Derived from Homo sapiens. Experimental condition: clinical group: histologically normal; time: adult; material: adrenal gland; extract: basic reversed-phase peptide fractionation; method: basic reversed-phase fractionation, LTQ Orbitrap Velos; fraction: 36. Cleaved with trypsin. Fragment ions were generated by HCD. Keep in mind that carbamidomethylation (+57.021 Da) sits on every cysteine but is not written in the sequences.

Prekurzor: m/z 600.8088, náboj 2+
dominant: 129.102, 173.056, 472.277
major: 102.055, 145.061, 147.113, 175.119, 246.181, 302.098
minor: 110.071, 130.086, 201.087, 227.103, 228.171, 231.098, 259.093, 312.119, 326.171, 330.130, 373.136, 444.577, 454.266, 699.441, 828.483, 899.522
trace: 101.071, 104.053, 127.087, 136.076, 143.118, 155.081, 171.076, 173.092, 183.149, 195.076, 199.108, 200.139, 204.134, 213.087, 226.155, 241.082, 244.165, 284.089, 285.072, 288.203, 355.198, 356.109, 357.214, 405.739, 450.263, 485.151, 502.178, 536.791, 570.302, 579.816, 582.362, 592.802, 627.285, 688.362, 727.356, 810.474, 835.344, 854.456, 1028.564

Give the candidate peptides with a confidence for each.
(carb)-EEAEVKPEVK
P(correct): 0.99

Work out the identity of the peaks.
y1 at 147.113, y2 at 246.181, y4 at 472.277, y6 at 699.441, y7 at 828.483, y8 at 899.522, y8(2+) at 450.263, y9 at 1028.564, b1 at 173.056, b2 at 302.098, b3 at 373.136, b4 at 502.178, y1-H2O at 129.102, y1-NH3 at 130.086, y2-H2O at 228.171, y3-H2O at 357.214, y4-H2O at 454.266, y5-H2O at 582.362, y7-H2O at 810.474, y7-H2O(2+) at 405.739, b2-H2O at 284.089, a1 at 145.061, internal EA-CO at 173.092, internal PE-CO at 199.108, internal EA at 201.087, internal KP at 226.155, internal PE at 227.103, internal EAE-H2O at 312.119, internal PEV at 326.171, internal EAE at 330.130, internal KPE at 355.198, imm(E) at 102.055

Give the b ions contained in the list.
b1, b2, b3 and b4.

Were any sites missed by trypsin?
Zero missed sites.